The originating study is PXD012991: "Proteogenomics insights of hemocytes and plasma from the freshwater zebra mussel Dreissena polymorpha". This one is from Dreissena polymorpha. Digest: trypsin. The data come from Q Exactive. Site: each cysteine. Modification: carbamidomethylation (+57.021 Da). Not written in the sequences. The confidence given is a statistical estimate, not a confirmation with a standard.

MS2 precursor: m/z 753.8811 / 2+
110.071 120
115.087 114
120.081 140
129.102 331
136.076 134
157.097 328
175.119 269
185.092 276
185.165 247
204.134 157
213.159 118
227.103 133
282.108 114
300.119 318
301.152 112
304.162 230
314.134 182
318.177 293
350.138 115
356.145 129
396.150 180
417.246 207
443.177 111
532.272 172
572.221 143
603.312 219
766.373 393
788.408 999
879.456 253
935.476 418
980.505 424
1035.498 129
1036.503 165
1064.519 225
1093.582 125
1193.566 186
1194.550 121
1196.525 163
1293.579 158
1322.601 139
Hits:
1) GGPSDLTLYADVNGK | 0.90
Theoretical neutral mass: 1505.7362 Da
Mass error: +7.6 ppm
Share of listed intensity explained: 39%
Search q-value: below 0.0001
Precursor neutral mass: 1505.748 Da
Order taken from the database: G1-D5, G14-K15
Marked peaks:
110.071 120 ?
115.087 114 ?
120.081 140 ?
129.102 331 y(1)-H2O
136.076 134 imm Y
157.097 328 ?
175.119 269 ?
185.092 276 ?
185.165 247 ?
204.134 157 y(2)
213.159 118 ?
227.103 133 ?
282.108 114 int. PSD-H2O
300.119 318 int. PSD
301.152 112 y(3)-NH3
304.162 230 ?
314.134 182 ?
318.177 293 y(3)
350.138 115 ?
356.145 129 ?
396.150 180 b(5)-H2O
417.246 207 y(4)
443.177 111 ?
532.272 172 y(5)
572.221 143 ?
603.312 219 y(6)
766.373 393 y(7)
788.408 999 ?
879.456 253 y(8)
935.476 418 ?
980.505 424 y(9)
1035.498 129 ?
1036.503 165 ?
1064.519 225 ?
1093.582 125 y(10)
1193.566 186 ?
1194.550 121 ?
1196.525 163 ?
1293.579 158 ?
1322.601 139 ?
Another precursor seems to contribute: SPEEEFPSGMLQR [z=2] - y(1) 175.119, b(2) 185.092, b(3) 314.134, b(4) 443.177, b(5) 572.221, y(7) 788.408, y(8) 935.476, y(9) 1064.519, y(10) 1193.566, y(11) 1322.601